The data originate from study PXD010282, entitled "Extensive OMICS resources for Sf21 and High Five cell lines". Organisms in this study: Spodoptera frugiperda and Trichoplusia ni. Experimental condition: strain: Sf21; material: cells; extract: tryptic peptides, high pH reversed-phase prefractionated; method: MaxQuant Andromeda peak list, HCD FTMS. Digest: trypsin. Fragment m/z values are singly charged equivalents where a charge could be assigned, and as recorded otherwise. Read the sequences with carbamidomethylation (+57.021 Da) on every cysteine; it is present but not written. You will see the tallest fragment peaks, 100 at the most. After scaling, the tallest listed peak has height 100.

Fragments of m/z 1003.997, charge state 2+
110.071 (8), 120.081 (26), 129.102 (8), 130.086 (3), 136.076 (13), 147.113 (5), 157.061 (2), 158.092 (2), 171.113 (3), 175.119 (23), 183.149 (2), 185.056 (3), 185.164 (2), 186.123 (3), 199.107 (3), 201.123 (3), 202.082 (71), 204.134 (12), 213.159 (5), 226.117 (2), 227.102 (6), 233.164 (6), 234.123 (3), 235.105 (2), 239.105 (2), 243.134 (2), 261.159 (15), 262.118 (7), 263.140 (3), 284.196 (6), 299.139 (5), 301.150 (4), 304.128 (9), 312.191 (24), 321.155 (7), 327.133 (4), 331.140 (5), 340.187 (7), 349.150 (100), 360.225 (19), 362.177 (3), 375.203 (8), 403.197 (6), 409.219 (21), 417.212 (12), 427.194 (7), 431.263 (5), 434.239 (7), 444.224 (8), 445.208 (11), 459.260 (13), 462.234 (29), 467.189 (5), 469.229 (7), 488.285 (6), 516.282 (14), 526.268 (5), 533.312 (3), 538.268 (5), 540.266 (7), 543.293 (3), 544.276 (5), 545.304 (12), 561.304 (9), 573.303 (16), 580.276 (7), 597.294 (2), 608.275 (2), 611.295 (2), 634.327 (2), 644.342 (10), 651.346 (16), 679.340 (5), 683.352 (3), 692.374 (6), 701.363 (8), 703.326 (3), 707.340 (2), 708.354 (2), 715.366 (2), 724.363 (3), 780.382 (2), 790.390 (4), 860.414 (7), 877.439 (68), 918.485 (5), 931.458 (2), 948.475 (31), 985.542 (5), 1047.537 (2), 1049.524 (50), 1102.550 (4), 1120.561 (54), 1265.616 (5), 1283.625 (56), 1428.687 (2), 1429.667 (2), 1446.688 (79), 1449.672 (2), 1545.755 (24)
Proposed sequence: SNFLVYYATAPELEAYR 99%
Formula: C94H135N21O28 | Residues the ladder does not order: S1-N2, L13-E14, A15-Y16
Interpreted peaks:
120.08  Imm-F
136.08  Imm-Y
158.09  y1-NH3
175.12  y1
185.06  b2-NH3
185.16  LV-CO internal
199.11  PE-CO internal
202.08  b2
213.16  LV internal
227.10  PE internal
233.16  FL-CO internal
234.12  NF-CO internal
235.11  YA internal
243.13  EL internal
261.16  FL internal
262.12  NF internal
263.14  VY internal
299.14  YY-CO internal
321.16  a3
327.13  YY internal
331.14  b3-H2O
340.19  PEL internal
349.15  b3
360.23  FLV internal
375.20  NFL internal
409.22  y3
434.24  a4
444.22  b4-H2O
445.21  b4-NH3
462.23  b4
469.23  PELE internal
540.27  PELEA internal
543.29  b5-H2O
544.28  b5-NH3
561.30  b5
651.35  y5
703.33  PELEAY internal
707.34  b6-NH3
724.36  b6
780.38  y6
860.41  y7-NH3
877.44  y7
931.46  y8-NH3
948.48  y8
1049.52  y9
1102.55  y10-H2O
1120.56  y10
1265.62  y11-H2O
1283.63  y11
1428.69  y12-H2O
1429.67  y12-NH3
1446.69  y12
1545.76  y13